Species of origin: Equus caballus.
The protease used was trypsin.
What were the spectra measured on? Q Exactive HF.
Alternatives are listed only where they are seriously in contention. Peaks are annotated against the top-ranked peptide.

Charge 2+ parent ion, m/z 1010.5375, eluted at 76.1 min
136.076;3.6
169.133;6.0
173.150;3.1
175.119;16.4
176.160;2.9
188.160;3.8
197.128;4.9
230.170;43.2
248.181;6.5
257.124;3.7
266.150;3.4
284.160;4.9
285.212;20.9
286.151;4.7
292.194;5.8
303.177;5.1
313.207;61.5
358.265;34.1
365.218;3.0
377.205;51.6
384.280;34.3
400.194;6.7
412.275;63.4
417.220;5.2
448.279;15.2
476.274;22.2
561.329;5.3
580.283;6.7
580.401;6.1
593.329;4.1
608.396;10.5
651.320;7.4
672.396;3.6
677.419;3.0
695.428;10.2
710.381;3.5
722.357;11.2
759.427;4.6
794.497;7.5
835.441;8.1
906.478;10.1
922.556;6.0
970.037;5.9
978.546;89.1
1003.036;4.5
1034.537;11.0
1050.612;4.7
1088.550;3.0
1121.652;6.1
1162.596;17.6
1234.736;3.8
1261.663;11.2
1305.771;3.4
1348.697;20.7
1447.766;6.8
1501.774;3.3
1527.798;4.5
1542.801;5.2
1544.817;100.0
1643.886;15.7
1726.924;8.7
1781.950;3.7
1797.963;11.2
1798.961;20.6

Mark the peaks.
y1 = 175.12; y2 = 303.18; y3 = 417.22; y4 = 580.28; y5 = 651.32; y6 = 722.36; y7 = 835.44; y8 = 906.48; y9 = 1034.54; y10 = 1162.60; y11 = 1261.66; y12 = 1348.70; y13 = 1447.77; y14 = 1544.82; y15 = 1643.89; b1 = 377.21; b2 = 476.27; b4 = 672.40; b5 = 759.43; y2-NH3 = 286.15; y3-NH3 = 400.19; y14-NH3 = 1527.80; b2-CH4SO = 412.28; b4-CH4SO = 608.40; b5-CH4SO = 695.43; b6-CH4SO = 794.50; b7-CH4SO = 922.56; b8-CH4SO = 1050.61; b9-CH4SO = 1121.65; b10-CH4SO = 1234.74; b11-CH4SO = 1305.77; a2 = 448.28; p-CH4SO^2+ = 978.55; int. VP-CO = 169.13; int. VP = 197.13; int. QQ = 257.12; int. PVS-H2O = 266.15; int. PVS = 284.16; imm. Y = 136.08; whole tag = 230.17

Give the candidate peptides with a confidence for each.
(+229.16)-M(+15.99)VPVSVQQALAAYNQR
Match confidence: very high
Other candidates: none

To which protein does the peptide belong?
Programmed cell death 6-interacting protein (PDCD6IP, A0A3Q2HWB5), residues 358 to 373.

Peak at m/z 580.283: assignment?
The m/z 580.283 peak is y4, meaning the last 4 residues (YNQR), charge 1+.